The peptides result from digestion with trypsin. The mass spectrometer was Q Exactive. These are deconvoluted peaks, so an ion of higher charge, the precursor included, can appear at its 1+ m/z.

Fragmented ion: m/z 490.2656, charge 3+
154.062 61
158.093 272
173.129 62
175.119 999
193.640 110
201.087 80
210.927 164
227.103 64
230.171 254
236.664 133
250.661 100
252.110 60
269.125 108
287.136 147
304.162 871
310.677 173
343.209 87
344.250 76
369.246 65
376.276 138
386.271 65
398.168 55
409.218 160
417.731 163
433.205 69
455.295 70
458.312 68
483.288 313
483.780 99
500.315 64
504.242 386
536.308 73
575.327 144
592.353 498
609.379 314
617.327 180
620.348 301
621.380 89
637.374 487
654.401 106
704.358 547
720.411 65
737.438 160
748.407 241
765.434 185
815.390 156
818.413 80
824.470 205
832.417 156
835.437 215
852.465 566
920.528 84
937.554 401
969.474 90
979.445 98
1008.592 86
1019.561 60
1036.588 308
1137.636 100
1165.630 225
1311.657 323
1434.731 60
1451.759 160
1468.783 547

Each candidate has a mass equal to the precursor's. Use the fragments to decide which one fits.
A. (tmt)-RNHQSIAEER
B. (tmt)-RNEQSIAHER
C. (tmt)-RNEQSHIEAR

Option A. Matching b and y ions: 17 for A, 8 for B and 6 for C.

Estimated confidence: 99%
Ions assigned: y1+ at 175.119 | y2+ at 304.162 | y3+ at 433.205 | y4+ at 504.242 | y5+ at 617.327 | y6+ at 704.358 | y7+ at 832.417 | y8+ at 969.474 | b1+ at 386.271 | b1++ at 193.640 | b2+ at 500.315 | b2++ at 250.661 | b3+ at 637.374 | b4+ at 765.434 | b5+ at 852.465 | b7+ at 1036.588 | b8+ at 1165.630 | y1-NH3+ at 158.093 | y2-NH3+ at 287.136 | y7-NH3+ at 815.390 | b2-NH3+ at 483.288 | b3-NH3+ at 620.348 | b3-NH3++ at 310.677 | b4-NH3+ at 748.407 | b5-NH3+ at 835.437 | b5-H2O++ at 417.731 | b7-NH3+ at 1019.561 | a3+ at 609.379 | a4+ at 737.438 | a5+ at 824.470 | a7+ at 1008.592 | a8+ at 1137.636 | p+ at 1468.783 | internal-AE at 201.087 | internal-NH at 252.110 | cleaved tag at 230.171